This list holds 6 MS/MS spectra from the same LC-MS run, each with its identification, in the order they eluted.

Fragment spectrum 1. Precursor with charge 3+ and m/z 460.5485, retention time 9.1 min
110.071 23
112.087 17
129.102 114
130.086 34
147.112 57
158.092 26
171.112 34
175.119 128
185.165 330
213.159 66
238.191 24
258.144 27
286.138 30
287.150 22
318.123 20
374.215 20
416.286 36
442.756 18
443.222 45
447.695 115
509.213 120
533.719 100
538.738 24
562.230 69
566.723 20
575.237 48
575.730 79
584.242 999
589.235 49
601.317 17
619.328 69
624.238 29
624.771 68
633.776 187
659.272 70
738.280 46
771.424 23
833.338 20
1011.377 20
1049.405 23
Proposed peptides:
1) LVTGDRNN[+0.9840]SSC[+57.0215]R: fairly confident, 90%
2) LVTGDRN[+0.9840]NSSC[+57.0215]R: doubtful, 5%
Modified residues: deamidation on N8 and carbamidomethylation on C11 | Measured neutral mass: 1378.624 Da
Fragment ions (best match):
584.242 y10^2
185.165 a2
633.776 y11^2
175.119 y1
509.213 y4
447.695 y7^2
533.719 y9^2
575.730 y10-17^2
624.771 y11-18^2
213.159 b2
575.237 y10-18^2
738.280 y6
624.238 y5
258.144 int. VTG
158.092 y1-17
1049.405 y9-17
318.123 y2-17
112.087 imm R-17

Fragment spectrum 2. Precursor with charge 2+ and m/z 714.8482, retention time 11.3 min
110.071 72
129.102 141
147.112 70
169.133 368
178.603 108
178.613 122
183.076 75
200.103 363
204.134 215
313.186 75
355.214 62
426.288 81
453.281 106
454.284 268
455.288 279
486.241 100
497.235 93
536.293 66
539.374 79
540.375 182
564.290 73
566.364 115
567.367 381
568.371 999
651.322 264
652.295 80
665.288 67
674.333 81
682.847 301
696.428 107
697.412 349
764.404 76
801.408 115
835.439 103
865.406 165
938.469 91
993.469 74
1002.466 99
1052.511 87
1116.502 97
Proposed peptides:
1) AQINHSIAM[+15.9949]QN[+0.9840]GK: fairly confident, 85%
2) AQINHSIAM[+15.9949]Q[+0.9840]NGK: doubtful, 10%
Modified residues: oxidation on M9 and deamidation on N11 | Measured neutral mass: 1427.682 Da
Fragment ions (best match):
200.103 b2
682.847 parent-64^2
651.322 b6
204.134 y2
865.406 y8
129.102 y1-18
801.408 y8-64
835.439 b8
1002.466 y9
1116.502 y10
938.469 y9-64
1052.511 y10-64
764.404 b7
313.186 b3
183.076 b2-17
564.290 b5
110.071 imm H
147.112 y1
665.288 y6
536.293 a5

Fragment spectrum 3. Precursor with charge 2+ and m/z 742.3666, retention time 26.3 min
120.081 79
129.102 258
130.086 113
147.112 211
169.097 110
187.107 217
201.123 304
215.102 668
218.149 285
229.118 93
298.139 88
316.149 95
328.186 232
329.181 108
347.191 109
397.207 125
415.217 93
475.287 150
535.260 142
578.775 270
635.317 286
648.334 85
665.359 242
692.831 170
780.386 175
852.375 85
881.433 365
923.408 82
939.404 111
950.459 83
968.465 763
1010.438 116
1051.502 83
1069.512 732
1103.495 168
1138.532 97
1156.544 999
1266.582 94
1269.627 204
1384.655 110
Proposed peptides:
1) VDLSTSTDW[+3.9949]KEAK: fairly confident, 90%
Modified residues: oxidation to kynurenine on W9 | Measured neutral mass: 1482.719 Da
Fragment ions:
1156.544 y10
968.465 y8
1069.512 y9
215.102 b2
881.433 y7
201.123 y2-17
635.317 y11^2
218.149 y2
578.775 y10^2
129.102 y1-18
665.359 y5
328.186 b3
187.107 a2
147.112 y1
1269.627 y11
780.386 y6
692.831 y12^2
475.287 y4
535.260 y9^2
397.207 b4-18
130.086 y1-17
1384.655 y12
347.191 y3
329.181 y3-18
1138.532 y10-18
316.149 int. DLS
1266.582 b11
229.118 int. DL
415.217 b4
298.139 int. DLS-18
648.334 y5-17
950.459 y8-18
1051.502 y9-18

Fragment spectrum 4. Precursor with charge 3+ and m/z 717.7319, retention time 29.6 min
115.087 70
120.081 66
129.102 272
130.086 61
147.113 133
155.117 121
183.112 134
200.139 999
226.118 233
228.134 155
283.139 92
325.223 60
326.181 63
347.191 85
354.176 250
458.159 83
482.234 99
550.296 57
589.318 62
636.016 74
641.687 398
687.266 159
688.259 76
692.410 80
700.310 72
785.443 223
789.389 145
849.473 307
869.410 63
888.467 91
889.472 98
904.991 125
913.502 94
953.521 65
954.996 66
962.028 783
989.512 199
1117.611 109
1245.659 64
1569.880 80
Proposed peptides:
1) NIPQGAPVKQKTVAELEAEK picked at isotope +1: confident, 99%
Modified residues: none | Measured neutral mass: 2150.174 Da (M+1 peak)
Fragment ions:
200.139 a2
962.028 y18^2
641.687 y18^3
849.473 y16^2
129.102 y1-18
354.176 int. PQGA
226.118 int. PQ
785.443 y14^2
989.512 y9
228.134 b2
789.389 y7
147.113 y1
904.991 y17-17^2
1117.611 y10
889.472 y8 13C
913.502 y17^2
283.139 int. PQG
888.467 y8
347.191 y3
1569.880 y14
953.521 y18-17^2
1245.659 y11
589.318 y5
130.086 y1-17
325.223 int. PVK
550.296 y10-18^2

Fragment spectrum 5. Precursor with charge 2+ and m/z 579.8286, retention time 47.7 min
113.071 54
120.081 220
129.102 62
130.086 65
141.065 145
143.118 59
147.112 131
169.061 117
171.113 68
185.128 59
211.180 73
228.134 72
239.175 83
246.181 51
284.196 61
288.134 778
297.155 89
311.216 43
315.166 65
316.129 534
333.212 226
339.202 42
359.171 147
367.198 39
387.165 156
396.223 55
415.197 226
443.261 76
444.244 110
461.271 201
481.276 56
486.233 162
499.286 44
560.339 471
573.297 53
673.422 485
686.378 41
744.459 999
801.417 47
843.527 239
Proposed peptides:
1) D[-18.0106]AFVAIVQSVK: fairly confident, 85%
Modified residues: dehydration on D1 | Measured neutral mass: 1157.643 Da
Fragment ions:
744.459 y7
288.134 a3
316.129 b3
673.422 y6
560.339 y5
843.527 y8
415.197 b4
333.212 y3
120.081 imm F
461.271 y4
486.233 b5
141.065 a2
147.112 y1
169.061 b2
444.244 y4-17
297.155 int. VQS-18
443.261 y4-18
228.134 int. VQ
171.113 int. VA
315.166 int. VQS
130.086 y1-17
129.102 y1-18
284.196 int. VAI
143.118 int. VA-28
185.128 int. AI
246.181 y2

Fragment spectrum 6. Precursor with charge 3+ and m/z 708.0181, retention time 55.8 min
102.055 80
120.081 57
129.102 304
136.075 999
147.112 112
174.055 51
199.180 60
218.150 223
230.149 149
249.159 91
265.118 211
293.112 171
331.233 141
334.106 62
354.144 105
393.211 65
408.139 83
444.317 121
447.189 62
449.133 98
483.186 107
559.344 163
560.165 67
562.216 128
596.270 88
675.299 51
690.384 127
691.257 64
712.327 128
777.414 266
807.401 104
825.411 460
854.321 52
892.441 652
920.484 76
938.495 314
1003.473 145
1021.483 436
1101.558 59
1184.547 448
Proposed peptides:
1) TKYW[+3.9949]ELIYEDSMDLIAK: fairly confident, 90%
Modified residues: oxidation to kynurenine on W4 | Measured neutral mass: 2121.032 Da
Fragment ions:
136.075 imm Y
892.441 y8
825.411 b6
1184.547 y10
1021.483 y9
938.495 b7
129.102 y1-18
777.414 y7
218.150 y2
265.118 int. YE-28
293.112 int. YE
559.344 y5
230.149 b2
1003.473 y9-18
331.233 y3
712.327 b5
690.384 y6
444.317 y4
147.112 y1
483.186 int. YW[+3.9949]E
354.144 int. YW[+3.9949]
807.401 b6-18
449.133 int. DSMD
596.270 int. YW[+3.9949]EL
408.139 int. YED
102.055 imm E
920.484 b7-18
393.211 b3
334.106 int. DSM
447.189 int. SMDL
1101.558 b8

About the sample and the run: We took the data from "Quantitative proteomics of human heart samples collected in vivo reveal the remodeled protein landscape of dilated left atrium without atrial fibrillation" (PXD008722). The analysed material came from Homo sapiens. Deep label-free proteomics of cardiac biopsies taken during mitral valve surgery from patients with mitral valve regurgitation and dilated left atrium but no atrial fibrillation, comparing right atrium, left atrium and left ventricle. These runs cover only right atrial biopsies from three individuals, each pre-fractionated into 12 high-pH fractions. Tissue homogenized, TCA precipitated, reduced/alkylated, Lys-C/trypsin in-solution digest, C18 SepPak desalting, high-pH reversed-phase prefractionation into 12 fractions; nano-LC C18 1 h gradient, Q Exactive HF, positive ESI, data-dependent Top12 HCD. The sample: material: right atrium biopsy; clinical group: mitral valve regurgitation; fraction: 2. Protease used: trypsin. Fragmentation type: HCD.